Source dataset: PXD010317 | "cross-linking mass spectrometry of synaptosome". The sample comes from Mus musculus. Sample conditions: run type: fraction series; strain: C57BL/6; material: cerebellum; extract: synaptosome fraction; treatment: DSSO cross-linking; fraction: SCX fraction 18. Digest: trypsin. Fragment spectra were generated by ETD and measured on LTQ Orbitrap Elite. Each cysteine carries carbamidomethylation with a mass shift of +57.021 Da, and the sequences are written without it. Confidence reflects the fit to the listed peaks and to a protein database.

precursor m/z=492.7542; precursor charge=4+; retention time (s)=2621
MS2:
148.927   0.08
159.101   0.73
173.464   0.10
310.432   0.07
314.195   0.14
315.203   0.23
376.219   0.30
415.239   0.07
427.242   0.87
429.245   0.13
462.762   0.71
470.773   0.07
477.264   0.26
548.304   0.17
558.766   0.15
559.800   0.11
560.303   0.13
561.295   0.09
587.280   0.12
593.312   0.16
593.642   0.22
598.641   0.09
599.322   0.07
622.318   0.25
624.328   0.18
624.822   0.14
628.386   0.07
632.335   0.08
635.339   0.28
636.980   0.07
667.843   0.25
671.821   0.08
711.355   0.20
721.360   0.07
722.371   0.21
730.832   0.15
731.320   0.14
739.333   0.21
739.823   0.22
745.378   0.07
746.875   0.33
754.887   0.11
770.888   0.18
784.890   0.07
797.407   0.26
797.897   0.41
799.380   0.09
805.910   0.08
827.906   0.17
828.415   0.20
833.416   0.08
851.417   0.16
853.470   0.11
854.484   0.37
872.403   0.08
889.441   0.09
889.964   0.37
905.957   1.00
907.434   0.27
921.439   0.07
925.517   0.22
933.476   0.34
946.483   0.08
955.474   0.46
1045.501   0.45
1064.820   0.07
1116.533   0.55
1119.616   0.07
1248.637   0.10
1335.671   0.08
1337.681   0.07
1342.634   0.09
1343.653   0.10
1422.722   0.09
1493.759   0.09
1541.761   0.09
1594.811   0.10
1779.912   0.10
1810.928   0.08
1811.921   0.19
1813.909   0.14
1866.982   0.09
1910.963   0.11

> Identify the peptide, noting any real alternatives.
SSLATASSEGHAEPVVNRR (near certain, 99%)

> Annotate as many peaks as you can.
mz,ion
159.101,z1+
314.195,z5++
315.203,z2+
376.219,c4+
427.242,z7++
429.245,z3+
462.762,z8++
477.264,c5+
548.304,c6+
558.766,c12++
559.800,z10++
560.303,z10++ isotope
593.312,z17+++
593.642,z17+++ isotope
622.318,z18+++
624.328,z11++
635.339,c7+
667.843,z12++
671.821,c14++
711.355,z13++
721.360,c15++
722.371,c8+
746.875,z14++
770.888,c16++
797.407,z15++
827.906,c17++
828.415,c17++ isotope
851.417,c9+
853.470,z7+
854.484,z7+H+
889.441,z17++
905.957,c18++
907.434,c10-H+
1045.501,c11+
1116.533,c12+
1342.634,c14+
1422.722,z13+H+
1493.759,z14+H+
1810.928,c18+

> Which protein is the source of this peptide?
Transmembrane protein 237 (Tmem237, Q3V0J1), residues 66 to 84.